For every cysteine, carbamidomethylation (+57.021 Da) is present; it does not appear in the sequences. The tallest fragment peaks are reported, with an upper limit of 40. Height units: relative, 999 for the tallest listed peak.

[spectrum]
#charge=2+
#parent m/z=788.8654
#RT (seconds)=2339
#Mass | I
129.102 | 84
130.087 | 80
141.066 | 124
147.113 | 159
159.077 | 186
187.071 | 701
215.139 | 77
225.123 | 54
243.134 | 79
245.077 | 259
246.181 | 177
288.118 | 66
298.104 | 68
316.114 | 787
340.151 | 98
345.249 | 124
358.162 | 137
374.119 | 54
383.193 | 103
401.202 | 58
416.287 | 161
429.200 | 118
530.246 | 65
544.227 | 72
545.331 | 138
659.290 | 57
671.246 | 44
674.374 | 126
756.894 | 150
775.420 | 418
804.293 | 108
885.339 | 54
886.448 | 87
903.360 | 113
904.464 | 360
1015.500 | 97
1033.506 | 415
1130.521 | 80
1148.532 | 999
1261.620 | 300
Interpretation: ADELDEETEEAVVK
Est. probability: 0.99
Mods: none
Chemical formula: C65H105N15O30
Calculated monoisotopic mass: 1575.7152 Da
Precursor mass error: +0.7 ppm
Intensity explained: 91%
Organism: Sordaria macrospora
Fragment annotation:
- y1, 147.11
- y2, 246.18
- y3, 345.25
- y4, 416.29
- y5, 545.33
- y6, 674.37
- y7, 775.42
- y8, 904.46
- y9, 1033.51
- y10, 1148.53
- y11, 1261.62
- b2, 187.07
- b3, 316.11
- b4, 429.20
- b5, 544.23
- b8, 903.36
- y1-H2O, 129.10
- y1-NH3, 130.09
- y8-H2O, 886.45
- y9-H2O, 1015.50
- y10-H2O, 1130.52
- b3-H2O, 298.10
- a2, 159.08
- a3, 288.12
- a4, 401.20
- int(EL-CO), 215.14
- int(EL-H2O), 225.12
- int(EL), 243.13
- int(DE), 245.08
- int(DEL-H2O), 340.15
- int(DEL), 358.16
- int(DEE), 374.12

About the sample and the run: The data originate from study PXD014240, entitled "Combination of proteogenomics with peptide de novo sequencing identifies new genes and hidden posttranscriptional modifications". Sample species: Sordaria macrospora. Experimental condition: strain: R19027 (wild type); genotype: wild type; genome: PRJNA391581; material: mycelium; time: 7 days; medium: BMM liquid medium; method: trypsin digestion, pH 8. Proteins were proteolysed with trypsin.